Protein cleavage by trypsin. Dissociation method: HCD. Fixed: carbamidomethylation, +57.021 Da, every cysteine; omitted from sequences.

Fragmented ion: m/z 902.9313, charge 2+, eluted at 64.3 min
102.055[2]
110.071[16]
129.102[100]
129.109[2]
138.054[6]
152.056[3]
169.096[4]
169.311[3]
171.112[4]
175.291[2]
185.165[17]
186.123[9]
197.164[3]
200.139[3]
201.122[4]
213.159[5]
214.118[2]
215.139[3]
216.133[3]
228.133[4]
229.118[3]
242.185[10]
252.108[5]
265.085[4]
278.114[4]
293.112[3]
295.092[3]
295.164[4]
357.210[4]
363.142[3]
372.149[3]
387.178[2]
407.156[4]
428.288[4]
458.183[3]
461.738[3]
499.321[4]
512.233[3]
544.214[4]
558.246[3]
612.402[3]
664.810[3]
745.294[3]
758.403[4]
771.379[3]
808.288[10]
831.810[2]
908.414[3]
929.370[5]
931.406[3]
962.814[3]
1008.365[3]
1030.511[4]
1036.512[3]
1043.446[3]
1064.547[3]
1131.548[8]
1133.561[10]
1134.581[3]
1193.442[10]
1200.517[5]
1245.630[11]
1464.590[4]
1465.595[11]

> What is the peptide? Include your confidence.
1) VLKSAIANAEHNYEMD | high

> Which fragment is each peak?
imm. E = 102.055; imm. H = 110.071; a2 = 185.165; b2 = 213.159; y2 = 265.085; int(NYE) = 407.156; b4 = 428.288; b5 = 499.321; int(EHNY) = 544.214; b6 = 612.402; y6 = 808.288; y8 = 1008.365; y10 = 1193.442; y13 = 1464.590

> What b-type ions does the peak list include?
b2, b4, b5 and b6.

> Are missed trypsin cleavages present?
1 altogether: after K3.

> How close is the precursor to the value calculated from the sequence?
A theoretical m/z of 902.9304 puts the error at +1.1 ppm.

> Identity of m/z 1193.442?
The peak at m/z 1193.442 is the ion y10, which here means the last 10 residues (ANAEHNYEMD), charge 1+.